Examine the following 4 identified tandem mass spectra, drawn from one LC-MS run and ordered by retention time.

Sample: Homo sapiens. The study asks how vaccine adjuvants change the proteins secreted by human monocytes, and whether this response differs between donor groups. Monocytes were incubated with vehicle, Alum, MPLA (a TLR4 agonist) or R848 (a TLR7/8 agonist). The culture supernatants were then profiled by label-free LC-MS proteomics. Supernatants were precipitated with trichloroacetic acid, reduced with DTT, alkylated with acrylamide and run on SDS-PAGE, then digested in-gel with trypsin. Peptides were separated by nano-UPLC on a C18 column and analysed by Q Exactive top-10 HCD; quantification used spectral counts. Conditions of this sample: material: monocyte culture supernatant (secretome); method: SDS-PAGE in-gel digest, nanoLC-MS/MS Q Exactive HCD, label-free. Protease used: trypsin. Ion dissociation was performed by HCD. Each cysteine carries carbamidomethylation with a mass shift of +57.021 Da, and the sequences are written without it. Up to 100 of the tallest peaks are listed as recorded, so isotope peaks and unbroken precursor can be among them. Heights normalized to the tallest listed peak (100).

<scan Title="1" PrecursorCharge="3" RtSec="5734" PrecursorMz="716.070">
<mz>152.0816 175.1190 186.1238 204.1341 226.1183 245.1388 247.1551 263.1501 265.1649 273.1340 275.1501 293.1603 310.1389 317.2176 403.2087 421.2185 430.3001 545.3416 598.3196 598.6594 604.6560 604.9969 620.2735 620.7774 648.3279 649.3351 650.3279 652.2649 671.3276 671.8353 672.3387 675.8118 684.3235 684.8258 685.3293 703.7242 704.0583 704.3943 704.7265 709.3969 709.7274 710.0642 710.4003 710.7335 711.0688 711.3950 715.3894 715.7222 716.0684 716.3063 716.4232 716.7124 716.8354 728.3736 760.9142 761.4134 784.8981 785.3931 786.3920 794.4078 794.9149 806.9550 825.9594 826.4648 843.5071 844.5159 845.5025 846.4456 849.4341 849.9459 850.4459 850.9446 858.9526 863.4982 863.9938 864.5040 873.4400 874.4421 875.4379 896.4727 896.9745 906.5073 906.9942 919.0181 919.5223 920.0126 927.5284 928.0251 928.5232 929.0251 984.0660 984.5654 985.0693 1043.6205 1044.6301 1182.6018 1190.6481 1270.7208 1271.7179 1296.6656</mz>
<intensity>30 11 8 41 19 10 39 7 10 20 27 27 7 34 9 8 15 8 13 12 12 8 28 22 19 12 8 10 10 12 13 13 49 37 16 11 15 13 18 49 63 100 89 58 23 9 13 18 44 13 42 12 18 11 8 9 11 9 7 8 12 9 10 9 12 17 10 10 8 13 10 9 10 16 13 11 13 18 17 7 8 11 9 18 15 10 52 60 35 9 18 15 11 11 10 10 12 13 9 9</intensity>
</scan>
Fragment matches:
ion	m/z
a1	152.0816
y2-H2O	186.1238
y2	204.1341
a2	265.1649
b2-H2O	275.1501
b2	293.1603
y3	317.2176
b3-H2O	403.2087
b3	421.2185
y4	430.3001
b11-H2O 2+	672.3387
parent-H2O 3+	710.0642
parent-H2O 3+ isotope	710.4003
parent-H2O 3+ 2nd isotope	710.7335
parent-H2O 3+ 3rd isotope	711.0688
parent 3+	716.0684
b13 2+	794.9149
y14 2+	806.9550
b14-H2O 2+	849.9459
b14-H2O 2+ isotope	850.4459
b14-H2O 2+ 2nd isotope	850.9446
b14 2+	858.9526
y15 2+	863.4982
y15 2+ isotope	863.9938
b15-NH3 2+	906.9942
y16-NH3 2+	919.0181
y16-NH3 2+ isotope	919.5223
y16 2+	927.5284
y16 2+ isotope	928.0251
y16 2+ 2nd isotope	928.5232
y16 2+ 3rd isotope	929.0251
y17 2+	984.0660
y17 2+ isotope	984.5654
y17 2+ 2nd isotope	985.0693
y9	1043.6205
y9 isotope	1044.6301
Peptide: [Acetyl]-HLQLAIRNDEELNKLLGK (99%)
Share of listed intensity explained: 48%

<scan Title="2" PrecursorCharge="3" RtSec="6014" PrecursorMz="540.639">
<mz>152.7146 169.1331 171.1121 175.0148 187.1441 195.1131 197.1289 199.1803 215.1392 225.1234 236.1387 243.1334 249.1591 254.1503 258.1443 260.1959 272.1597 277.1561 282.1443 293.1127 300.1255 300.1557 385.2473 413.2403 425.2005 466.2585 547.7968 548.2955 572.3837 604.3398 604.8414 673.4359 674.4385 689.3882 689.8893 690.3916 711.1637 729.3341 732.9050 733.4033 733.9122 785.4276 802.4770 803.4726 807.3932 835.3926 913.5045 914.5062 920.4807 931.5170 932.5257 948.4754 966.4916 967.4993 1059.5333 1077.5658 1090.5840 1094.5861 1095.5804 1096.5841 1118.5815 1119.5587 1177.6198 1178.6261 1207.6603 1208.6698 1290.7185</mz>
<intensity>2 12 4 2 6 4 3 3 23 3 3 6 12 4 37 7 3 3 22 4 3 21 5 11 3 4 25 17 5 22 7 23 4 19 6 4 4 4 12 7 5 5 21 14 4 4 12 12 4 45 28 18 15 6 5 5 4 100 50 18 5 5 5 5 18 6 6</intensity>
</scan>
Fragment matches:
ion	m/z
int. GL	171.1121
a2	215.1392
b2-H2O	225.1234
b2	243.1334
int. IY-CO	249.1591
int. SGL	258.1443
y2	260.1959
a3	272.1597
int. IY	277.1561
b3-H2O	282.1443
int. YE	293.1127
b3	300.1557
b4	413.2403
y8 2+	466.2585
y9 2+	547.7968
y9 2+ isotope	548.2955
y5	572.3837
y10 2+	604.3398
y10 2+ isotope	604.8414
y6	673.4359
y6 isotope	674.4385
b6	689.3882
b6 isotope	690.3916
y13 2+	732.9050
y13 2+ isotope	733.4033
y7	802.4770
y8-H2O	913.5045
y8-H2O isotope	914.5062
y8	931.5170
y8 isotope	932.5257
y9-NH3	1077.5658
y9	1094.5861
y9 isotope	1095.5804
y9 2nd isotope	1096.5841
y10	1207.6603
y10 isotope	1208.6698
Peptide: [Acetyl]-ISGLIYEETRGVLK (99%)
Share of listed intensity explained: 78%
Protein: Histone H4 (H4C1, P62805)
Organism: Homo sapiens

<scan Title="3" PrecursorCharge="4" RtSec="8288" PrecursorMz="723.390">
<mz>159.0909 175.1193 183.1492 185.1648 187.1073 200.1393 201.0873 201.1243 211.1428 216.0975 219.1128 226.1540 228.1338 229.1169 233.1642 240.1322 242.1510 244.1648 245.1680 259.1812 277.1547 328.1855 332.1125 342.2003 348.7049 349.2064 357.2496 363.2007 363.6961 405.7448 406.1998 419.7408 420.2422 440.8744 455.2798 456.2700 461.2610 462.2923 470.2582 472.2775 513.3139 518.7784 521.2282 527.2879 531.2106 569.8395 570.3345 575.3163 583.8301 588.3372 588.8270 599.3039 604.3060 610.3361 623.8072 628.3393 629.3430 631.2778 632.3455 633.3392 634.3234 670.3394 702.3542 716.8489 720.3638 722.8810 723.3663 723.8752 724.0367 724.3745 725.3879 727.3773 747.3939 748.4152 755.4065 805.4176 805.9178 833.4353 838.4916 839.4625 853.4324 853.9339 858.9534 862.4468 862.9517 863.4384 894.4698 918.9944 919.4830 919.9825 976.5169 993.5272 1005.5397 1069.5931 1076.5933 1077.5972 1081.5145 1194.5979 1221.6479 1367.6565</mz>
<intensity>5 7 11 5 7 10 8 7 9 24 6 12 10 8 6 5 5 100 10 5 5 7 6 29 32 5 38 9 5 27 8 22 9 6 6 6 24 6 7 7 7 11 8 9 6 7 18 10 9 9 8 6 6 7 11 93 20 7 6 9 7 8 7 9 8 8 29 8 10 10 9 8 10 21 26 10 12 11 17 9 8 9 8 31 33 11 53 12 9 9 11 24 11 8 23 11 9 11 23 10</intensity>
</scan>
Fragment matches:
ion	m/z
int. PL-CO	183.1492
int. NL-CO	200.1393
int. AE	201.0873
int. LD-CO	201.1243
int. PL	211.1428
int. TN	216.0975
int. AF	219.1128
y2-H2O	226.1540
int. NL	228.1338
int. LD	229.1169
y2	244.1648
y2 isotope	245.1680
int. YL	277.1547
int. LDI	342.2003
y3	357.2496
b6 2+	363.2007
b7 2+	419.7408
b7 2+ isotope	420.2422
b12 3+	461.2610
b8 2+	470.2582
y4	472.2775
b4	513.3139
b9-NH3 2+	518.7784
b9 2+	527.2879
b10-NH3 2+	575.3163
b10 2+	583.8301
y10 2+	588.3372
b5-H2O	610.3361
b5	628.3393
b5 isotope	629.3430
b11-NH3 2+	632.3455
b6	725.3879
y6	748.4152
y14 2+	805.4176
y14 2+ isotope	805.9178
b7	838.4916
y15-H2O 2+	853.4324
y15-H2O 2+ isotope	853.9339
y15 2+	862.4468
y15 2+ isotope	862.9517
y16 2+	918.9944
y9	1076.5933
y9 isotope	1077.5972
Peptide: LRKDDPLTNLNTAFDVAEKYLDIPK at M+1 (90%)
Share of listed intensity explained: 55%
Protein: Alpha-actinin-1 (ACTN1, P12814)
Organism: Homo sapiens

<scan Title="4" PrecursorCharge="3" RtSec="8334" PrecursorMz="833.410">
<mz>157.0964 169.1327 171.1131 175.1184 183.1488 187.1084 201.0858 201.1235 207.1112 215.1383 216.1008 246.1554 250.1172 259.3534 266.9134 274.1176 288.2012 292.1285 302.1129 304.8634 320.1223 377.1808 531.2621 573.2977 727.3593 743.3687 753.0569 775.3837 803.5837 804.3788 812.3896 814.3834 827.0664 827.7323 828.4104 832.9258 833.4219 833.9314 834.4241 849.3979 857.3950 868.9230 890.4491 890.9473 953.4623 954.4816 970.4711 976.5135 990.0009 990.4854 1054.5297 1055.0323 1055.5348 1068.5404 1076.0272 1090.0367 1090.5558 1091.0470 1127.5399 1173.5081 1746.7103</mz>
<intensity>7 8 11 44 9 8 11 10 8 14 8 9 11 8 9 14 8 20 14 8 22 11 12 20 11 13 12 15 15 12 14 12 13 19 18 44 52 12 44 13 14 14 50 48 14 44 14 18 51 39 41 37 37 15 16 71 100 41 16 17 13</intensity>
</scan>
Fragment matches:
ion	m/z
y1	175.1184
a2	292.1285
b2-H2O	302.1129
b2	320.1223
b14-H2O 2+	812.3896
parent-NH3 3+	827.7323
y14 2+	890.4491
y14 2+ isotope	890.9473
y7-NH3	953.4623
y15 2+	954.4816
y16 2+	990.0009
y17 2+	1054.5297
y17 2+ isotope	1055.0323
y17 2+ 2nd isotope	1055.5348
y18 2+	1090.0367
Peptide: [Acetyl]-NYAEAKDVFLGMFLYEYARR (90%)
Share of listed intensity explained: 39%
Protein: Albumin (ALB, P02768)
Organism: Homo sapiens